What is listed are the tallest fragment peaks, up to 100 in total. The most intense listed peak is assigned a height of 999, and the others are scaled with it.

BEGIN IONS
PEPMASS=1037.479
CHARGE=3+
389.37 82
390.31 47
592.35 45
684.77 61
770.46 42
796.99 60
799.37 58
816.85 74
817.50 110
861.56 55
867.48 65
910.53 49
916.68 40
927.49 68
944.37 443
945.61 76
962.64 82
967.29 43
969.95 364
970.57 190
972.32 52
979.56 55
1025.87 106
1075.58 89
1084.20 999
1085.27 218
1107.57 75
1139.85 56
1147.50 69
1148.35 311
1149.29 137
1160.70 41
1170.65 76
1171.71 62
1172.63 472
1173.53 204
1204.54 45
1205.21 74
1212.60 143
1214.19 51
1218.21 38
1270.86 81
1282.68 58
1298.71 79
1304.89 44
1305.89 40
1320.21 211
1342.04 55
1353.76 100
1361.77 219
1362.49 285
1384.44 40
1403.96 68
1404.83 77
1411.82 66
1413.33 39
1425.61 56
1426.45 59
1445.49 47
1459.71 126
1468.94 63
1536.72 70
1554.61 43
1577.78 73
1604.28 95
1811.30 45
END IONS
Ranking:
1. QSQQSEQQPEQQQQQQPEEDEALTLR (90%)
PTMs: none; Chemical formula: C125H200N40O53; Monoisotopic mass: 3109.4184 Da; Matched intensity: 58%; Bond coverage: 13 of 25; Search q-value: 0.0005; Observed mass: 3109.415 Da; Residues the ladder does not order: Q1-Q3, S5-Q7, P9-E10, E21-L23, T24-L25
Identified fragments:
389.37  y3
817.50  y7
1075.58  y9
1172.63  y10
1084.20  y18++
1148.35  y19++
1320.21  y22++
1384.44  y23++
944.37  b8
1170.65  b10
1298.71  b11
1554.61  b13
969.95  b16++
1147.50  b19++
1205.21  b20++
1361.77  b23++
1468.94  b25++
1282.68  y11-H2O
799.37  b7-NH3
927.49  b8-NH3
1536.72  b13-H2O
1459.71  b25-H2O++
1171.71  b10 isotope
1173.53  y10 isotope

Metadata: The study asks which phosphorylation events depend on the kinase TAR1 in Chlamydomonas reinhardtii under photoautotrophic nitrogen-deficient conditions with air containing 5% CO2. Wild type, the tar1-1 mutant and a third line (C1, probably a complemented line) were sampled at 0, 0.5 and 6 h, with four replicates each, for phosphoproteomics. The enzyme used for digestion was trypsin. Instrument = LTQ Orbitrap. Fragments were measured at unit resolution, so match them within 0.5 m/z.